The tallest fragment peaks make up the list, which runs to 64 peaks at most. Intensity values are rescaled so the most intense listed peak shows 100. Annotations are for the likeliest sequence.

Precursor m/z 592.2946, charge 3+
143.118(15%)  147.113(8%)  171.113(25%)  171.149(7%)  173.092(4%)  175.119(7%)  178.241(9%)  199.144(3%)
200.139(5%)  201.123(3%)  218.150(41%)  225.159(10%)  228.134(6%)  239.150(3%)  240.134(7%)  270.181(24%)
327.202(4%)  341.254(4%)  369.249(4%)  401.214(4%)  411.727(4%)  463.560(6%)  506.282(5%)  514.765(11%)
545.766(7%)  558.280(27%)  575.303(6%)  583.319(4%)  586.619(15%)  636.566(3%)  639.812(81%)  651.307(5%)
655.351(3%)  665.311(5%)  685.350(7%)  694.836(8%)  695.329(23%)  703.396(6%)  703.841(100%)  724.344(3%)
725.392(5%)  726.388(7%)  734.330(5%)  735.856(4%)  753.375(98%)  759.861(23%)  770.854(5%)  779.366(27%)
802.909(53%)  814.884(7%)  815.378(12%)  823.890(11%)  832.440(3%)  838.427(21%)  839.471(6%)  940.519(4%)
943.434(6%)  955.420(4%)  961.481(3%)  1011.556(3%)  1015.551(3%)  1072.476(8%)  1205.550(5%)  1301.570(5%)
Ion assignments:
* 147.113 = y1 +K
* 218.150 = y2 +A
* 575.303 = y5 +EID
* 703.396 = y6 +K
* 832.440 = y7 +E
* 961.481 = y8 +E
* 545.766 = y9^2+ +E
* 1205.550 = y10 +D
* 724.344 = y12^2+ +EL
* 759.861 = y13^2+ +A
* 823.890 = y14^2+ +Q
* 685.350 = b6
* 943.434 = b8 +EE
* 1072.476 = b9 +E
* 665.311 = b11^2+ +KE
* 779.366 = b13^2+ +ID
* 814.884 = b14^2+ +A
* 200.139 = y2-18
* 201.123 = y2-17
* 558.280 = y5-17
* 651.307 = y11-17^2+
* 815.378 = y14-17^2+
* 239.150 = b2-18
* 240.134 = b2-17
* 770.854 = b13-17^2+
* 586.619 = prec-17^3+
Peptide call: KQAELDEEEKEIDAK - confident, 99%
Share of listed intensity explained: 30%

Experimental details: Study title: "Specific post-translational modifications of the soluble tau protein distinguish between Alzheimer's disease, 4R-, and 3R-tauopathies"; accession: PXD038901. Sample from Homo sapiens. The sample: material: post mortem brain cortex. The digesting enzyme was trypsin. Fragmentation: HCD; instrument: Orbitrap Fusion Lumos.